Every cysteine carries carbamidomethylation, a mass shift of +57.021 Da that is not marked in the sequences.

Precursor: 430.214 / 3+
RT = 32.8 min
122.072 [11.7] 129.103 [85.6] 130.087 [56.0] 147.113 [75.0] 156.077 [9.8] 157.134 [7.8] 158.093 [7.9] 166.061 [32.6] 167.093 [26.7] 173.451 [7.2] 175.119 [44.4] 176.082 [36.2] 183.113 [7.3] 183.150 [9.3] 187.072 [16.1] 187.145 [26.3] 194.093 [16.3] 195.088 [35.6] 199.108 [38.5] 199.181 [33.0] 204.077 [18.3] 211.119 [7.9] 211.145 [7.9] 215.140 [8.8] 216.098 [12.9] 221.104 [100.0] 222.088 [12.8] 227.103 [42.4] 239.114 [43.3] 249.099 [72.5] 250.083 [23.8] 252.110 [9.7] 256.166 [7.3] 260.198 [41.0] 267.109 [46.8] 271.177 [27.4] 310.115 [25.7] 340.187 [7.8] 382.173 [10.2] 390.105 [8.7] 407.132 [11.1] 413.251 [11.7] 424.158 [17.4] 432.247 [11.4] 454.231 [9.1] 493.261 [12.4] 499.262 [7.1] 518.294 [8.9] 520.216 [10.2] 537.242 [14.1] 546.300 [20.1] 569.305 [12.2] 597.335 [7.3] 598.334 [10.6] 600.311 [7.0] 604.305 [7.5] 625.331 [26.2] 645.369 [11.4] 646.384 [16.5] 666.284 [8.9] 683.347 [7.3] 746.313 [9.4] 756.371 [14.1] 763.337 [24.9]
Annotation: 147.11 -> y1 +K; 260.20 -> y2 +I; 432.25 -> y4 +GD; 569.31 -> y5 +H; 683.35 -> y6 +N; 267.11 -> b2 +EH; 129.10 -> y1-18; 130.09 -> y1-17; 249.10 -> b2-18; 239.11 -> a2; 310.12 -> internal-HGD; 340.19 -> internal-PEI; 424.16 -> internal-NHGD; 454.23 -> internal-PEIN
Matches:
- EHPEINHGDIK - 99%
PTMs: none; Cleavages seen: 6 of 10; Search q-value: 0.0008; From protein: Peptidase T (pepT, D5RBK8); Residues: 162-172; Organism: Fusobacterium nucleatum; Order not shown by the fragments: E1-H2, P3-I5, G8-D9

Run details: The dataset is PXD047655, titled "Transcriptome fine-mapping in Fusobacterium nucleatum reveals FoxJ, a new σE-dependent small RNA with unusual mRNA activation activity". The biological source of the sample is Fusobacterium nucleatum subsp. nucleatum ATCC 23726. Conditions of this sample: strain: ATCC 23726; material: cells; genome: NZ_CP028109.1. Digestion: trypsin. MS/MS on Orbitrap Fusion, fragmentation by HCD.